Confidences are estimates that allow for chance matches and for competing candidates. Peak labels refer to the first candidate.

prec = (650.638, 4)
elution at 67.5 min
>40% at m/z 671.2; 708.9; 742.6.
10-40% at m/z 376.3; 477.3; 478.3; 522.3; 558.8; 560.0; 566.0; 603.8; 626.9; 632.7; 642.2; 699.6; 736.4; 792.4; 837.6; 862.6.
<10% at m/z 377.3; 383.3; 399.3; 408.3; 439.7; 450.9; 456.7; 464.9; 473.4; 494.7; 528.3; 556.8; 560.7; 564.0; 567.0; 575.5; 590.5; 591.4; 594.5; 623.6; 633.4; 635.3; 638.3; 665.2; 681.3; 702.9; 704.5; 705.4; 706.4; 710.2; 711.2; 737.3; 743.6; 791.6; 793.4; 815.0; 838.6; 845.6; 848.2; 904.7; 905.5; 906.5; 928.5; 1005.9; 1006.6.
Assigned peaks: {"y1": 376.3, "y2": 477.3, "y3": 590.5, "y4": 705.4, "y5": 792.4, "y6": 905.5, "b5": 928.5, "b12+++": 566.0, "b13+++": 603.8, "b14+++": 632.7, "b17+++": 742.6, "y1 isotope": 377.3, "y2 isotope": 478.3, "y3 isotope": 591.4, "y5 isotope": 793.4, "y6 isotope": 906.5}
Best match: (+229.16)-K(+229.16)NGGLGHMNITLLSDITK(+229.16) (confidence 0.99)
Mods: a TMT 6/10/11-plex tag on the N-terminus, a TMT 6/10/11-plex tag on K1 and a TMT 6/10/11-plex tag on K18; Molecular formula: C106[13C]12H202N27[15N]3O32S; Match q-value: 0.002; Taxon: Mus musculus; Precursor neutral mass: 2598.523 Da; Order not fixed by the main ion series: K1-L5, G6-L12

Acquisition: Origin (species): Mus musculus. Enzymatic digestion was performed using trypsin. Data were collected with CID fragmentation on LTQ Orbitrap Velos. Fragment m/z values are accurate only to about 0.5.